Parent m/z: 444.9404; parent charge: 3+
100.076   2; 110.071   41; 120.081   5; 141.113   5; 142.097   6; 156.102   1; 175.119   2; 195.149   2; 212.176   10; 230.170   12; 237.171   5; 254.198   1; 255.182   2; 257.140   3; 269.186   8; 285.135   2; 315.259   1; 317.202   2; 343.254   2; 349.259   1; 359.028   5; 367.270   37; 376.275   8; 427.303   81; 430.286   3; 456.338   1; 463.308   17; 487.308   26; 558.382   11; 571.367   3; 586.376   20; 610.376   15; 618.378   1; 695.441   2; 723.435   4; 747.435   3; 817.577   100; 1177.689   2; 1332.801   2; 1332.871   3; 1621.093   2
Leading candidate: [+229.1629]-SLGVHFSK[+229.1629]
Confidence: confident, 99%
Elemental formula: C56[13C]8H103N13[15N]2O15
Calculated monoisotopic mass: 1331.7967 Da
Matched intensity: 37%
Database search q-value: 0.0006
Observed mass: 1331.799 Da
Order not fixed by the main ion series: none
Ions assigned: Imm-H = 110.07; b3 = 487.31; b4 = 586.38; y2 = 463.31; y3 = 610.38; intact tag = 230.17; a4 = 558.38; y1 = 376.28; Imm-F = 120.08; b5 = 723.44; y4 = 747.44; b2 = 430.29; b1 = 317.20; parent = 1332.80; a5 = 695.44

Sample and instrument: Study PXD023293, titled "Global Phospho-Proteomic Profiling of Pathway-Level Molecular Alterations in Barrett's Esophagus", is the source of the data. In terms of species, the sample is from Homo sapiens. Experimental condition: material: esophageal biopsy; multiplexed: Barrett's esophagus, paired adjacent normal and non-Barrett's control biopsies. Digested with trypsin. Analysis was carried out on Q Exactive HF-X. Multiply charged fragments may be listed at their singly charged m/z, since the data were charge-deconvoluted.